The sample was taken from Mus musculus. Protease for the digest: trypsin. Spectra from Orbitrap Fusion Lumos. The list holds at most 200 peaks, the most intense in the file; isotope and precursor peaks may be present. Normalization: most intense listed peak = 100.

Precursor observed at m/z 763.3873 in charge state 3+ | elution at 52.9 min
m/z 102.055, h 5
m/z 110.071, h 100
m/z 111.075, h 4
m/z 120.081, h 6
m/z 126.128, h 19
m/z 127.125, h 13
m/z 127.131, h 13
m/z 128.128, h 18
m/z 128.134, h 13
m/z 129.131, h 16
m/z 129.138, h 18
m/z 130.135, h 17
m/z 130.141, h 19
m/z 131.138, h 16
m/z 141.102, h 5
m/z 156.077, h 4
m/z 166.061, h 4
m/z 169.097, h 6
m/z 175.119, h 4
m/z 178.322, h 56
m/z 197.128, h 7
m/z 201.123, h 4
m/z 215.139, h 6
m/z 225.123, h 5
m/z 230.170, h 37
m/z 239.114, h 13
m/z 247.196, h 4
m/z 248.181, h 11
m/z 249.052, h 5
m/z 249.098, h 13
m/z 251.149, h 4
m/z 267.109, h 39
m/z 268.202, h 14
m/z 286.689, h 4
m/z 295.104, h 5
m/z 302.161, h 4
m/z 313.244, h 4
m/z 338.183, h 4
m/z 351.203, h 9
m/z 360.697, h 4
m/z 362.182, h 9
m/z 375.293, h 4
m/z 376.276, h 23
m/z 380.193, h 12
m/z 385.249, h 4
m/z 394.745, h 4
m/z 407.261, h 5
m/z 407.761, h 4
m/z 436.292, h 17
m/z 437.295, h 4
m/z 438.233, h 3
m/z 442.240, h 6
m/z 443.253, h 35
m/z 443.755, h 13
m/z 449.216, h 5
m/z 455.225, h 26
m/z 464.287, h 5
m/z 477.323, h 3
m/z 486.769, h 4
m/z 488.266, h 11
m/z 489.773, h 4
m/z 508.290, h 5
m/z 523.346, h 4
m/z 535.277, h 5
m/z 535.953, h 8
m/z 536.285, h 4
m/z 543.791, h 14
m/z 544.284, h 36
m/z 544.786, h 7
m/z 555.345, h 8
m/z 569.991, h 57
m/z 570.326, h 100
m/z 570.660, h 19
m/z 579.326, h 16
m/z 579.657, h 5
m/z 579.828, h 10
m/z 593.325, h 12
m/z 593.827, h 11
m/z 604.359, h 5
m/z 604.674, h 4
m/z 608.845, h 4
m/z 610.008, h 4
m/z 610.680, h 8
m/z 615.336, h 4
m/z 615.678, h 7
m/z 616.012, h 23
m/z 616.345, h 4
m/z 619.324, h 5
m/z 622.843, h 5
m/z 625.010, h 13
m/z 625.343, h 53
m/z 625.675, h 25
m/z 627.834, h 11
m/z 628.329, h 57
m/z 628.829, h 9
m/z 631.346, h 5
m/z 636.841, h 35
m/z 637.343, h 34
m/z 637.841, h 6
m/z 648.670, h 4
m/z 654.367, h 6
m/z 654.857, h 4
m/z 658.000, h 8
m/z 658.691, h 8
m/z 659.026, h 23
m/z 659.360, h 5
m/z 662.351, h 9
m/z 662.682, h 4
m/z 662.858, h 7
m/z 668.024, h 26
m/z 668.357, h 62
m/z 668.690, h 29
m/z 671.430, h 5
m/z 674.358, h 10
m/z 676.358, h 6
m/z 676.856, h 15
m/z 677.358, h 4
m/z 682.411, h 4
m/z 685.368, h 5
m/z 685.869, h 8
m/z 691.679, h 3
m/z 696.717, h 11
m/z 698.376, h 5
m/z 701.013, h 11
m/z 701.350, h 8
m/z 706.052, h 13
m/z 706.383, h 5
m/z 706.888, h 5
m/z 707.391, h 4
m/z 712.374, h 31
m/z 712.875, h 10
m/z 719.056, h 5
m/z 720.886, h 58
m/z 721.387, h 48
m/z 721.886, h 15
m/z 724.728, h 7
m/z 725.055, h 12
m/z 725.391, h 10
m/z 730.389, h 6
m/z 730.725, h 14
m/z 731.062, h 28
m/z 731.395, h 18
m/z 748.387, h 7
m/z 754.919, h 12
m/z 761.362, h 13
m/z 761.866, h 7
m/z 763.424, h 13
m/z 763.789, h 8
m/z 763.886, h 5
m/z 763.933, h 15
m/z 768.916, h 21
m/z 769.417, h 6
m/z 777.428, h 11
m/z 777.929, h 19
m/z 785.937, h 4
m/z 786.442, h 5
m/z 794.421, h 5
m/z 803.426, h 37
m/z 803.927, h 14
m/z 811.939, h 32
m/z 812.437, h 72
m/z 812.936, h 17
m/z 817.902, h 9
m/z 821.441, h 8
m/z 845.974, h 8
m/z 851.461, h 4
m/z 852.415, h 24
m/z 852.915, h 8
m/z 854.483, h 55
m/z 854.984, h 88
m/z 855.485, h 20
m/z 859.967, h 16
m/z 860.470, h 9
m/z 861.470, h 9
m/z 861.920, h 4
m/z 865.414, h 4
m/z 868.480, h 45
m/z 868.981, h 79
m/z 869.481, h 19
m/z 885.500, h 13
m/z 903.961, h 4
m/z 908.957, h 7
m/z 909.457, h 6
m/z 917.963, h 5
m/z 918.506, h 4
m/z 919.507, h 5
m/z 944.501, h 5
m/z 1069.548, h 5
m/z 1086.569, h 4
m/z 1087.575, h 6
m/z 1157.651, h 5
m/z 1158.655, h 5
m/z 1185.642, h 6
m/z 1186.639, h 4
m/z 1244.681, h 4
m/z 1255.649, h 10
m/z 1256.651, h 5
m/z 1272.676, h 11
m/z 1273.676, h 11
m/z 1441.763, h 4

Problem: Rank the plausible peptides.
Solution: (tmt)-SVRPTDSNVSPAIS(ph)IHEIG
Reliability: almost certain, 99%

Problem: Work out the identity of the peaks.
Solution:
455.225	y(4)+
286.689	b(3)++
885.500	b(6)+
443.253	b(6)++
486.769	b(7)++
1086.569	b(8)+
543.791	b(8)++
1185.642	b(9)+
593.325	b(9)++
1272.676	b(10)+
636.841	b(10)++
685.368	b(11)++
720.886	b(12)++
777.428	b(13)++
918.506	y(9)-H3PO4+
555.345	b(3)-NH3+
868.480	b(6)-NH3+
1069.548	b(8)-NH3+
535.277	b(8)-NH3++
1255.649	b(10)-NH3+
627.834	b(10)-H2O++
628.329	b(10)-NH3++
676.358	b(11)-H2O++
676.856	b(11)-NH3++
712.374	b(12)-NH3++
768.916	b(13)-NH3++
811.939	b(14)-H3PO4++
852.415	b(14)-NH3++
908.957	b(15)-NH3++
1157.651	a(9)+
1244.681	a(10)+
730.725	precursor-H3PO4+++
362.182	internal IHE-H2O
380.193	internal IHE
102.055	imm E
110.071	imm H
230.170	intact tag
126.128	reporter
127.125	reporter
127.131	reporter
128.128	reporter
128.134	reporter
129.131	reporter
129.138	reporter
130.135	reporter
130.141	reporter
131.138	reporter
111.075	imm H isotope
443.755	b(6)++ isotope
593.827	b(9)++ isotope
628.829	b(10)-NH3++ isotope
637.343	b(10)++ isotope
637.841	b(10)++ 2nd isotope
677.358	b(11)-NH3++ isotope
685.869	b(11)++ isotope
712.875	b(12)-NH3++ isotope
721.387	b(12)++ isotope
721.886	b(12)++ 2nd isotope
731.062	precursor-H3PO4+++ isotope
731.395	precursor-H3PO4+++ 2nd isotope
769.417	b(13)-NH3++ isotope
777.929	b(13)++ isotope
852.915	b(14)-NH3++ isotope
869.481	b(6)-NH3+ isotope
909.457	b(15)-NH3++ isotope
1158.655	a(9)+ isotope
1186.639	b(9)+ isotope
1256.651	b(10)-NH3+ isotope
1273.676	b(10)+ isotope

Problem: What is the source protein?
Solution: Phosphorylase b kinase regulatory subunit alpha, skeletal muscle isoform (Phka1, P18826), residues 973 to 991.